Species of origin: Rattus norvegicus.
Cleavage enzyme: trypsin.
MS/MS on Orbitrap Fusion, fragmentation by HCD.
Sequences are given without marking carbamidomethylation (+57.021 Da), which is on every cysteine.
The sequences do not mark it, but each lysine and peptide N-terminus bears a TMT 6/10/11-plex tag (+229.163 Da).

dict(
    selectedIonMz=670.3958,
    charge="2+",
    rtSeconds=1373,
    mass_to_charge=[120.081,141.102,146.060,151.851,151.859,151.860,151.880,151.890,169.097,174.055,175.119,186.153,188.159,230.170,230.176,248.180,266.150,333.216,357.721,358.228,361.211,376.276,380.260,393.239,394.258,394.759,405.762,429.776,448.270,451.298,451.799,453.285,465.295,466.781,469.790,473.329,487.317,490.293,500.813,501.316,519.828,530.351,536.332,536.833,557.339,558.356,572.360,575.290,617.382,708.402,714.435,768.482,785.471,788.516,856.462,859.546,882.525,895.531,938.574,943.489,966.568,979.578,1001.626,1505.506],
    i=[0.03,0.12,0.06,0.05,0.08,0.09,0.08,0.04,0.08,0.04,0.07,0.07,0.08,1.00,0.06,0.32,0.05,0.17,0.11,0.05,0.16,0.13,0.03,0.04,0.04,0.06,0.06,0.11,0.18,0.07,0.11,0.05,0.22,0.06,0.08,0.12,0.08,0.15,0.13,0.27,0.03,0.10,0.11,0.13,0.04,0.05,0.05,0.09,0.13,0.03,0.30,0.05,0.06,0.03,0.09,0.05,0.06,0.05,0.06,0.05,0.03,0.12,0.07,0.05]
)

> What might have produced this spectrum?
1. MPPAPSGPK (99%)

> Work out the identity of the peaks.
tag ion: 230.170
y5: 714.435
a1: 333.216
b1: 361.211
y8++: 490.293
y1: 376.276
y4: 617.382
y8: 979.578
y2: 473.329
y5++: 357.721
y3: 530.351
y6: 785.471
y7: 882.525
int(PPA): 266.150
y6++: 393.239

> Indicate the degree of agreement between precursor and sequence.
Referenced to the computed m/z of 670.3940, the error is +2.6 ppm.